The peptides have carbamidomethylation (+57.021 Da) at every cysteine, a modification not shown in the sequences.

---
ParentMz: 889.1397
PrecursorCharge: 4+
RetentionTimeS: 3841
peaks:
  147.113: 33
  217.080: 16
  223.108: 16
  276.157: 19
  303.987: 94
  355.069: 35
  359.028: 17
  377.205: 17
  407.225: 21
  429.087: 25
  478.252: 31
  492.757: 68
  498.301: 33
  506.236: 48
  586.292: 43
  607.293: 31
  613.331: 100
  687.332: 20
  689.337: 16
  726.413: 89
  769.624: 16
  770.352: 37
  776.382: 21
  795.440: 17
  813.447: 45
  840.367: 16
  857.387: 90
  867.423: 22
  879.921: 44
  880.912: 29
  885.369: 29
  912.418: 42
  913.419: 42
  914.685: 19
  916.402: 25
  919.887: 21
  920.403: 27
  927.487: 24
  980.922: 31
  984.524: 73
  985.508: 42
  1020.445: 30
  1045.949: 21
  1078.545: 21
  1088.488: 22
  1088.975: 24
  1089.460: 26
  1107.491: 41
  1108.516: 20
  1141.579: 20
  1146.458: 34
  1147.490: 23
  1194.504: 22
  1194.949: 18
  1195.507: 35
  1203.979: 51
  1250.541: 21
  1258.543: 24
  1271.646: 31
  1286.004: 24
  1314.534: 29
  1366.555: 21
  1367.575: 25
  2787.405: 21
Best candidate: RLLDDISNGYDDSEEGGHTLGDSSYSYETTEK, probability 99%
Molecular formula: C148H221N39O63
Monoisotopic mass: 3552.5288 Da
Matched intensity: 52%
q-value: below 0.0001
Protein's organism: Bos taurus
Explained peaks: 147.11 -> y1 | 217.08 -> SE internal | 276.16 -> y2 | 377.21 -> y3 | 407.23 -> b7(2+) | 478.25 -> y4 | 492.76 -> b9(2+) | 498.30 -> b4 | 607.29 -> y5 | 613.33 -> b5 | 726.41 -> b6 | 770.35 -> y6 | 795.44 -> b7-H2O | 813.45 -> b7 | 840.37 -> y7-NH3 | 857.39 -> y7 | 916.40 -> y17(2+) | 927.49 -> b8 | 980.92 -> y18(2+) | 984.52 -> b9 | 1020.45 -> y8 | 1088.98 -> y20(2+) | 1089.46 -> y9-H2O | 1107.49 -> y9 | 1146.46 -> y21(2+) | 1194.50 -> y10 | 1203.98 -> y22(2+) | 1258.54 -> b24-H2O(2+) | 1366.56 -> y12

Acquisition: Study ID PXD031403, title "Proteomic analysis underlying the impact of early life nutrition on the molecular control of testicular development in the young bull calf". Sample species: Bos taurus. Enzymatic digestion was performed using trypsin. Tandem mass spectra were obtained on Q Exactive by means of HCD fragmentation.